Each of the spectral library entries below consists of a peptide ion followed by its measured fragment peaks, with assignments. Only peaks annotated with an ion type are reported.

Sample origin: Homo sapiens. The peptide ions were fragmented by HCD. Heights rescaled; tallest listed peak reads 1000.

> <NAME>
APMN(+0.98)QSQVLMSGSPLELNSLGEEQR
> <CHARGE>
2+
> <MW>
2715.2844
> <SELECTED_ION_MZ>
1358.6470
# m/z	Intensität	Zuordnung
175.118	234	y1
303.176	253	y2
344.126	43	PMN(+0.98) internal
415.163	172	b4
432.222	198	y3
472.185	91	PMN(+0.98)Q internal
543.221	171	b5
618.282	882	y5
630.249	131	b6
731.365	226	y6
740.301	72	b7-H2O
758.316	230	b7
818.397	461	y7
829.384	83	a8
839.367	107	b8-H2O
840.355	120	b8-NH3
857.379	738	b8
932.441	592	y8
953.446	101	b9-NH3
970.461	621	b9
1045.522	485	y9
1083.494	67	b10-H2O
1101.501	684	b10
1151.559	211	y21++
1170.514	122	b11-H2O
1174.569	344	y10
1188.537	257	b11
1209.080	77	y22++
1227.553	62	b12-H2O
1245.550	174	b12
1314.563	155	b13-H2O
1332.594	497	b13
1349.647	731	precursor-H2O++
1384.705	1000	y12
1471.735	270	y13
1528.754	525	y14
1542.731	112	b15
1615.793	923	y15
1671.769	154	b16
1746.825	550	y16
1784.845	149	b17
1859.908	496	y17
1898.891	94	b18
1958.988	153	y18
2087.029	62	y19
2099.007	92	b20
2100.009	139	b20 M+1
Estimated confidence: probable